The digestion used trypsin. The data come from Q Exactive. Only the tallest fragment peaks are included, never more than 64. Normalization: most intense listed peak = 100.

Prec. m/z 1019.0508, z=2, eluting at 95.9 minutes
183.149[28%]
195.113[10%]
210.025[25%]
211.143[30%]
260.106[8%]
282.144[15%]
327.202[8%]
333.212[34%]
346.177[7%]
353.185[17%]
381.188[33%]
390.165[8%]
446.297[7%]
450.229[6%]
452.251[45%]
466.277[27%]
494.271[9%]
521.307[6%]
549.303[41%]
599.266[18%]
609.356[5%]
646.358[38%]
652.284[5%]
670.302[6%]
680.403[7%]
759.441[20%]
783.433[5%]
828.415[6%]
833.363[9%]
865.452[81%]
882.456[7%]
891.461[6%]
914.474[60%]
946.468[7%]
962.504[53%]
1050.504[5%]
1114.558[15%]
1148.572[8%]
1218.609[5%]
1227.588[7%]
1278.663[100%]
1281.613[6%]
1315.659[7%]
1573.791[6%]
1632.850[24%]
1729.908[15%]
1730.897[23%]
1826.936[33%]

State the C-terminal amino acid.
Lysine [K].

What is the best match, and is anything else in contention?
1) IPPPPSAVPGLESDAYISVK (confidence 99%)

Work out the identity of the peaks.
  183.149 a2
  195.113 internal-PP
  211.143 b2
  282.144 internal-PPS
  333.212 y3
  446.297 y4
  452.251 internal-PPSAV
  549.303 internal-PPPSAV
  599.266 internal-PGLESD
  609.356 y5
  680.403 y6
  759.441 b8
  865.452 y17^2+
  882.456 y8
  962.504 y19^2+
  1278.663 y12
  1573.791 b16-H2O
  1632.850 y16
  1729.908 y17
  1730.897 y17 isotope
  1826.936 y18

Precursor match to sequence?
m/z (calc) = 1019.0488; error = +2.0 ppm.

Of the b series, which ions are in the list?
b2 and b8.